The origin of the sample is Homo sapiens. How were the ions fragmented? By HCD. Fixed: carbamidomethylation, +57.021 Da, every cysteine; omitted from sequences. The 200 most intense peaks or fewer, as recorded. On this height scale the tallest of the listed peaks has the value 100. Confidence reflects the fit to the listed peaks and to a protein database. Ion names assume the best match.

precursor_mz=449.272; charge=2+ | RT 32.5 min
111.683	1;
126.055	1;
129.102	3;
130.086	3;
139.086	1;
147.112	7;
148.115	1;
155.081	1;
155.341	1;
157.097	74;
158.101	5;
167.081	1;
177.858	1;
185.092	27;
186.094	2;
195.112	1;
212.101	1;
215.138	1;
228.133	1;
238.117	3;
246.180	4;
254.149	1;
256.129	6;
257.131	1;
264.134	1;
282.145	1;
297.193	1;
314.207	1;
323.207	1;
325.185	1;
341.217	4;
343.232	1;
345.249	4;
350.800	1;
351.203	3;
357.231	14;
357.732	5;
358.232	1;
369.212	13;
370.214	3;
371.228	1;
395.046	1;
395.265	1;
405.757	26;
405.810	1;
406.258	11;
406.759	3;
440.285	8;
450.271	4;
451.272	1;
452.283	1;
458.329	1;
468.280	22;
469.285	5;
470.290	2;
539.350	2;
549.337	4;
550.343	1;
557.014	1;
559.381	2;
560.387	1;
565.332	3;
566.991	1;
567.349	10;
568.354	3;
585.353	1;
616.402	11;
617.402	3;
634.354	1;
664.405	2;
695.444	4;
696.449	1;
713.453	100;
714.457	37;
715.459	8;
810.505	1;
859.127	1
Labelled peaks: 147.112: y1+ +K, 246.180: y2+ +V, 345.249: y3+ +V, 458.329: y4+ +L, 559.381: y5+ +T, 616.402: y6+ +G, 713.453: y7+ +P, 357.231: y7++, 810.505: y8+ +P, 405.757: y8++, 185.092: b2+ +SP, 282.145: b3+ +P, 129.102: y1-H2O+, 130.086: y1-NH3+, 695.444: y7-H2O+, 167.081: b2-H2O+, 264.134: b3-H2O+, 634.354: b7-H2O+, 157.097: a2+, 254.149: a3+, 155.081: int. PG, 195.112: int. PP, 215.138: int. TL, 238.117: int. PGT-H2O, 256.129: int. PGT, 314.207: int. TLV, 369.212: int. PGTL, 371.228: int. GTLV, 468.280: int. PGTLV, 565.332: int. PPGTLV, 567.349: int. PGTLVV, 148.115: y1+ isotope, 158.101: a2+ isotope, 186.094: b2+ isotope, 257.131: int. PGT isotope, 357.732: y7++ isotope, 358.232: y7++ 2nd isotope, 370.214: int. PGTL isotope, 406.258: y8++ isotope, 406.759: y8++ 2nd isotope, 469.285: int. PGTLV isotope, 470.290: int. PGTLV 2nd isotope, 560.387: y5+ isotope, 568.354: int. PGTLVV isotope, 617.402: y6+ isotope, 696.449: y7-H2O+ isotope, 714.457: y7+ isotope, 715.459: y7+ 2nd isotope
Proposed sequence: SPPGTLVVK (99%)
Molecular formula: C41H72N10O12; Intensity explained: 92%; Backbone bonds with an ion: 8 of 8; Species: Homo sapiens; Precursor neutral mass: 896.529 Da; Residues the ladder does not order: none